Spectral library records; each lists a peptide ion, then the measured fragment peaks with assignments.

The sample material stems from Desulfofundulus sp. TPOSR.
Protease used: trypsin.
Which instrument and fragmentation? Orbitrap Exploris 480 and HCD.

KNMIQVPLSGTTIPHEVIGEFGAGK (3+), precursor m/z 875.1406
(129.103 289) y1-H2O+
(147.113 52) y1+
(204.135 164) y2+
(235.120 161) internal PH
(242.151 63) internal IQ
(243.146 65) b2+
(246.091 58) internal NM
(275.173 54) y3+
(332.194 105) y4+
(359.176 80) internal NMI
(364.163 57) internal PHE
(373.193 78) internal MIQ
(374.187 99) b3+
(442.243 61)
(459.277 67) a4+
(463.232 55) internal PHEV
(470.248 69) b4-NH3+
(479.263 144) y5+
(487.276 109) b4+
(521.274 56)
(539.283 98)
(557.297 54) internal PLSGTT
(572.295 142) y11++
(576.317 84) b11-H2O++
(577.290 83)
(586.309 50)
(598.301 51) b5-NH3+
(615.331 125) b5+
(617.835 79)
(620.822 739) y12++
(626.842 127) b12-H2O++
(652.369 128)
(665.327 210) y7+
(670.379 97)
(686.405 76) a6+
(697.375 110) b6-NH3+
(714.399 524) b6+
(762.383 62)
(778.413 179) y8+
(850.440 54) y17++
(869.467 149) parent-NH3+++
(877.482 171) y9+
(909.450 56)
(923.503 52) b17++
(924.526 88)
(946.501 64) y19-H2O++
(955.508 645) y19++
(1005.043 133) y20++
(1006.524 252) y10+
(1037.504 60)
(1060.566 93) y21-NH3++
(1069.082 54) y21++
(1069.579 79) y21++ isotope
(1125.615 48) y22++
(1143.587 105) y11+
(1191.636 49)
(1240.637 999) y12+
(1252.676 98) b12-H2O+
(1253.663 68) b12-NH3+
(1270.686 107) b12+
(1365.763 51) b13-H2O+
(1366.755 56) b13-NH3+
(1383.772 204) b13+
(1910.015 51) y19+
Certainty: 99%

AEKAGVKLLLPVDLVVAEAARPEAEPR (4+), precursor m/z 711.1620
(101.113 52)
(102.055 52) immonium E
(120.081 74)
(129.103 465)
(136.076 57)
(169.134 139) internal PV-CO
(171.113 72) internal VA
(173.093 83) a2+
(175.119 83) y1+
(183.150 52)
(197.129 71) internal PV
(201.086 55) b2+
(227.177 56) internal LL
(272.173 323) y2+
(312.154 118) b3-NH3+
(399.744 70)
(425.239 87) internal LPVD
(441.798 108)
(455.791 67) b9++
(468.358 63) internal KLLL
(498.338 134)
(512.333 69) b10++
(560.858 68) b11++
(563.287 99) y10++
(598.808 259) y11++
(607.001 211) y17+++
(648.341 619) y12++
(656.374 168)
(667.910 160) b13++
(697.875 385) y13++
(702.355 133)
(708.180 59)
(724.953 63)
(754.421 209) y14++
(782.427 53)
(782.663 54)
(797.487 69) b8+
(798.488 85)
(811.447 101)
(811.933 514) y15++
(823.574 69)
(839.458 132)
(839.731 151)
(839.949 188)
(860.452 74)
(861.469 197) y16++
(864.709 101)
(864.959 207)
(865.208 249)
(876.123 53)
(881.186 59) y25+++
(895.492 57)
(905.168 72)
(909.996 999) y17++
(930.476 66)
(940.519 52)
(966.538 141) y18++
(980.011 63)
(1022.523 68)
(1023.039 88)
(1023.666 272) b10+
(1024.080 54)
(1024.649 98)
(1080.119 54)
Certainty: 99%

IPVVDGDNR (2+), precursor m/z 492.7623
(102.056 34)
(129.103 447)
(130.087 34)
(136.076 238)
(147.114 143)
(158.094 31) y1-NH3+
(169.134 297)
(175.120 109) y1+
(183.151 36) a2+
(197.130 478)
(215.140 187)
(226.156 99)
(243.136 70)
(249.161 195)
(276.172 113)
(277.180 87)
(278.179 108)
(289.164 55) y2+
(294.182 489)
(294.222 37)
(295.186 950)
(295.229 29)
(296.188 969)
(325.226 33)
(344.200 59)
(345.201 204)
(346.205 313)
(363.210 42)
(364.215 60)
(383.196 95)
(394.254 70)
(395.258 194)
(403.725 72)
(405.243 39)
(416.216 43)
(436.222 124) y8++
(452.251 258)
(461.251 268)
(462.249 31)
(474.301 101)
(474.751 29)
(496.279 143)
(499.262 35)
(576.240 39) y5+
(579.278 221)
(594.315 62)
(612.350 40)
(639.349 53)
(675.306 159) y6+
(678.344 266) b7-H2O+
(687.452 31)
(707.385 227)
(713.391 51)
(742.221 43)
(742.387 531)
(742.553 37)
(773.370 31)
(774.376 87) y7+
(806.444 32)
(820.462 82)
(853.425 67) y8-H2O+
(854.412 74) y8-NH3+
(871.432 999) y8+
(871.648 27)
Certainty: 99%

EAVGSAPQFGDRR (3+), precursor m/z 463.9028
(102.056 38) a1+
(110.072 10)
(112.087 18) immonium R-NH3
(115.087 13)
(129.103 33) internal VG-CO
(143.119 33) internal AV-CO
(145.062 20) internal GS
(155.082 75)
(157.097 20) internal VG
(157.134 13)
(166.114 12) y2++
(171.114 11) internal AV
(173.093 137) a2+
(175.119 79) y1+
(183.077 78) b2-H2O+
(198.088 24)
(201.088 104) b2+
(226.119 61) internal PQ
(244.131 15) internal VGS
(254.151 45)
(282.146 44) b3-H2O+
(283.146 14)
(313.211 22) y2-H2O+
(331.221 139) y2+
(339.166 11) b4-H2O+
(361.192 16)
(391.206 12)
(402.248 44)
(407.256 15)
(408.199 10)
(410.728 12)
(429.716 82) y7-NH3++
(438.230 262) y7++
(439.239 33)
(440.267 23)
(459.245 11)
(473.748 116) y8++
(486.245 15) y4-NH3+
(501.316 44)
(517.265 193) y9++
(536.771 89) y10-H2O++
(545.238 63) internal PQFGD
(545.775 999) y10++
(572.354 53)
(586.299 20) y11-H2O++
(595.310 238) y11++
(607.334 17)
(616.277 14)
(630.830 38) y12++
(633.313 30) y5-NH3+
(693.379 10)
(721.378 85)
(760.334 18)
(761.363 23)
(813.506 18)
(815.419 10)
(858.425 46) y7-NH3+
(859.416 31)
(875.453 19) y7+
(916.436 10)
(934.444 18)
Certainty: 99%